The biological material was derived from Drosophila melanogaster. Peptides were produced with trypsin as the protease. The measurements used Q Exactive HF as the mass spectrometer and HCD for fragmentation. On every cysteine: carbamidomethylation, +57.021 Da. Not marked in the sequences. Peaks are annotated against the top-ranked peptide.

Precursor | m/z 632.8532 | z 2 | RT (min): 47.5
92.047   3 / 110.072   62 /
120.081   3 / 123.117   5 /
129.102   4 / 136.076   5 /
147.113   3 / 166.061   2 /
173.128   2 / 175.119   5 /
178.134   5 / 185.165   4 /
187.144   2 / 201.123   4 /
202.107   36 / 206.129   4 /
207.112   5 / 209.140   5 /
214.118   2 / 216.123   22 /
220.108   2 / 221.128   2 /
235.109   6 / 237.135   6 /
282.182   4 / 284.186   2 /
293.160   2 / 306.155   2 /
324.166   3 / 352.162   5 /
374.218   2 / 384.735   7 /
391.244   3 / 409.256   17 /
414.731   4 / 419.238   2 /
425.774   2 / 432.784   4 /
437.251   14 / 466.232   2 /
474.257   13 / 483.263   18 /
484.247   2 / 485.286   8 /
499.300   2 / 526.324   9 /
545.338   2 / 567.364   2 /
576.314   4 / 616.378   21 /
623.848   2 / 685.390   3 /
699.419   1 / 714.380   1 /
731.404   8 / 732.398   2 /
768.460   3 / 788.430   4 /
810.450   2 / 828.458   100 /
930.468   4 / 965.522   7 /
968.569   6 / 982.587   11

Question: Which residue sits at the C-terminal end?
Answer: The residue is arginine (R).

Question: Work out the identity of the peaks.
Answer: 175.119 y1 +R, 545.338 y5, 616.378 y6 +A, 731.404 y7 +D, 828.458 y8 +P, 414.731 y8(2+), 965.522 y9 +H, 483.263 y9(2+), 576.314 y11(2+) +SV, 201.123 b2 +LS, 437.251 b4 +VH, 714.380 y7-17, 810.450 y8-18, 474.257 y9-18(2+), 282.182 b3-18, 419.238 b4-18, 173.128 a2, 409.256 a4, 623.848 p-18(2+), 209.140 internal VH-28, 237.135 internal VH, 306.155 internal SVH-18, 324.166 internal SVH, 110.072 immonium H

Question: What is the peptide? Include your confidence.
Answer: LSVHPDASLLGR
Probability correct: 99%

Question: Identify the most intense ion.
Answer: What appears at m/z 828.458 is y8, namely the last 8 residues (PDASLLGR), charge 1+.

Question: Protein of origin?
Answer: Glycogen debranching enzyme (CG9485-RB, C7LAB1), residues 132 to 143; the same sequence is also encoded elsewhere (other genes: 3).

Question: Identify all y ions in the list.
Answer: y1, y5, y6, y7, y8, y9 and y11.